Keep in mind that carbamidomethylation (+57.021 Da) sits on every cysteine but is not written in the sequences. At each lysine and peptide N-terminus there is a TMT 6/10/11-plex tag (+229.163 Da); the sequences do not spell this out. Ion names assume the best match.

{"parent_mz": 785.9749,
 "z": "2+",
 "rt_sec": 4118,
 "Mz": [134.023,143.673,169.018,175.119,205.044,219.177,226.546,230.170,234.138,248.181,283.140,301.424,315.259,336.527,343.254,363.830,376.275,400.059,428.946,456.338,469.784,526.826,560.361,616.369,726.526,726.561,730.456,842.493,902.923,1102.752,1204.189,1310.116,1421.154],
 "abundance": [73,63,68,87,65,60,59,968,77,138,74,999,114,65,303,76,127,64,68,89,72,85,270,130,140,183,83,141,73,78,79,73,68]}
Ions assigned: [(376.275, "y1 +K"), (560.361, "y3 +PS"), (842.493, "y6 +PGQ"), (343.254, "b1 +L"), (456.338, "b2 +I"), (616.369, "b3 +C"), (469.784, "y7-17^2"), (315.259, "a1"), (283.140, "internal PGQ"), (230.170, "tag ion")]
Ranking:
1) LICLPGQPSK (99%)
Modified residues: only the fixed ones | Elemental formula: C65[13C]8H125N15[15N]2O18S | Monoisotopic mass: 1569.9318 Da | Error: +2.2 ppm | Protein: Protein PTHB1 (Bbs9, Q811G0) | Protein positions: 532-541 | Species: Mus musculus | Neutral mass: 1569.935 Da | Order not shown by the fragments: P5-Q7, P8-S9

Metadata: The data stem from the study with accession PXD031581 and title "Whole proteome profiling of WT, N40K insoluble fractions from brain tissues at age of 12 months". The sample comes from Mus musculus. Insoluble proteome of hippocampus from 12-month-old wild-type and N40K transgenic mice (splicing-related Alzheimer's disease model) was profiled to find protein changes in insoluble fractions. Samples were TMT-multiplexed and fractionated by basic pH reverse-phase chromatography before LC-MS/MS. Sample conditions: run type: fraction series; material: hippocampus; time: 12 months of age; extract: RIPA-insoluble fraction (8 M urea, 2% SDS); tmt mix: wild type and N40K transgenic; fraction: 35. Digestion enzyme: trypsin. Fragmentation: HCD; instrument: Q Exactive HF.